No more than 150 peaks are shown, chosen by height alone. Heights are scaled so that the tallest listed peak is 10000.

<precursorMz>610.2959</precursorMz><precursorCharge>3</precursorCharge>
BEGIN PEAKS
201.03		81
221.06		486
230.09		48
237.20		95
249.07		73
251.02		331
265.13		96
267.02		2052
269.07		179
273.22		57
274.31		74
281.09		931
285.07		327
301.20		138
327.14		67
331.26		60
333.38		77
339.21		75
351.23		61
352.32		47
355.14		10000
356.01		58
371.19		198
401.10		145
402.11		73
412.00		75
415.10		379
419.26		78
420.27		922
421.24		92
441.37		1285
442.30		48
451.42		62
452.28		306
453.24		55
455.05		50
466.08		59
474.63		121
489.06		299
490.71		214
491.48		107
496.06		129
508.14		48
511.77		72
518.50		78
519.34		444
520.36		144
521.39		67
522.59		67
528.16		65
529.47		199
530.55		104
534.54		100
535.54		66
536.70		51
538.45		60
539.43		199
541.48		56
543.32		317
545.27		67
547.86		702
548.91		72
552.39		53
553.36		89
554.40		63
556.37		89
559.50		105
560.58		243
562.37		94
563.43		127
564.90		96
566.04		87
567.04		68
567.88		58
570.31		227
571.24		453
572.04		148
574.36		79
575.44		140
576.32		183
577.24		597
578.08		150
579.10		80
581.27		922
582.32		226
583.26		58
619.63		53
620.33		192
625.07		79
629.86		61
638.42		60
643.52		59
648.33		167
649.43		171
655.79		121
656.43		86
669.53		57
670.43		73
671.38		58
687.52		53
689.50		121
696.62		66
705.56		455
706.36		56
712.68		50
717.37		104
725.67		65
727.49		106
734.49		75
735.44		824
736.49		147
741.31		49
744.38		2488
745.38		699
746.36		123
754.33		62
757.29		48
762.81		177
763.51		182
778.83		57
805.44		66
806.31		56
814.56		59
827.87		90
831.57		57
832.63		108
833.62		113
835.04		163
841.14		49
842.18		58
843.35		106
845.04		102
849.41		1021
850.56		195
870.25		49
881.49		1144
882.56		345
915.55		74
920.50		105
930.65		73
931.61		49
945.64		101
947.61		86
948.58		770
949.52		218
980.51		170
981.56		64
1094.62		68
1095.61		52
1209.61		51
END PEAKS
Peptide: (+304.21)-DVTN(+0.98)NVHYENYR 95%
Modified residues: an iTRAQ 8-plex tag on the N-terminus and deamidation on N4
Formula: C72[13C]7H117N22[15N]O27
Monoisotopic mass: 1827.8694 Da
Mass error: -2.0 ppm
Cleavages seen: 8 of 11
Observed mass: 1827.866 Da
Stretches of unproven order: T3-N4, N10-R12
Assignments: 744.38: y5, 441.37: y6 2+, 881.49: y6, 849.41: b5, 420.27: b1, 581.27: y4, 735.44: b4, 948.58: b6, 547.86: y8 2+, 745.38: y5 13C, 705.56: y11 2+, 519.34: b2, 882.56: y6 13C, 543.32: b7 2+, 452.28: y3, 582.32: y4 13C, 949.52: b6 13C, 490.71: y7 2+, 850.56: b5 13C, 736.49: b4 13C, 520.36: b2 13C, 421.24: b1 13C, 453.24: y3 13C

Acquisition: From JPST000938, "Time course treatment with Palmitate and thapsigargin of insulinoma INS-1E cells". Origin (species): Rattus rattus. Experimental condition: material: INS-1E insulinoma cells; strain: INS-1E. Proteins were digested with trypsin. Acquisition: CID on LTQ Orbitrap Velos. Low-resolution MS/MS; allow 0.5 m/z on fragment masses.